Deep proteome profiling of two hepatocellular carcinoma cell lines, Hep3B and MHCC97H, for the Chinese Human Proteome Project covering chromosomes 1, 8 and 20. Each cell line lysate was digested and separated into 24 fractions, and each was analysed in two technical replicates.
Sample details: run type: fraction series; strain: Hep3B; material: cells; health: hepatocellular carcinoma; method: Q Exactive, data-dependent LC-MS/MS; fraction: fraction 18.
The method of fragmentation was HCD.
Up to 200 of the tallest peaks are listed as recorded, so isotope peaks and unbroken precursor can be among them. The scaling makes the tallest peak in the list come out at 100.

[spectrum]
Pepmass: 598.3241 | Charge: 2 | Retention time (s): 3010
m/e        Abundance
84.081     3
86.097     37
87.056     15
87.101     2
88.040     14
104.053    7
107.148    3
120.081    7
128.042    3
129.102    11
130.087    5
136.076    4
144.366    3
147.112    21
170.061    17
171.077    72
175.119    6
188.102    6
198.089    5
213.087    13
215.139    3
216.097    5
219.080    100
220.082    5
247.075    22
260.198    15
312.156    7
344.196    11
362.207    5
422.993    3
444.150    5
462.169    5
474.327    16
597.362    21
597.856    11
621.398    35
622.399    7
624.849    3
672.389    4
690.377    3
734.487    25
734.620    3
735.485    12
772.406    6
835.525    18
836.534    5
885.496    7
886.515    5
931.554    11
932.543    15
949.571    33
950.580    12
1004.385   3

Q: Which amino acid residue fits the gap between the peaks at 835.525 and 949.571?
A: Observed difference: 114.046. Matching residue: asparagine (N). Residue mass: 114.043.

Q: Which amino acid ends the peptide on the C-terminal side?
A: Lysine [K].

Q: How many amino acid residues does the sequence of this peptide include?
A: 10 residues long.

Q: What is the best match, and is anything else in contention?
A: DMNTLFTLLK 99%

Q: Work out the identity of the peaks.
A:
84.081 → immonium K-NH3
86.097 → immonium L/I
87.056 → immonium N
87.101 → immonium L/I isotope
88.040 → a1
104.053 → immonium M
120.081 → immonium F
129.102 → y1-H2O
130.087 → y1-NH3
147.112 → y1
188.102 → internal NT-CO
198.089 → internal NT-H2O
215.139 → internal TL
216.097 → internal NT
219.080 → a2
220.082 → a2 isotope
247.075 → b2
260.198 → y2
344.196 → internal TLF-H2O
362.207 → internal TLF
444.150 → b4-H2O
462.169 → b4
474.327 → y4
621.398 → y5
622.399 → y5 isotope
734.487 → y6
735.485 → y6 isotope
835.525 → y7
836.534 → y7 isotope
931.554 → y8-H2O
932.543 → y8-NH3
949.571 → y8
950.580 → y8 isotope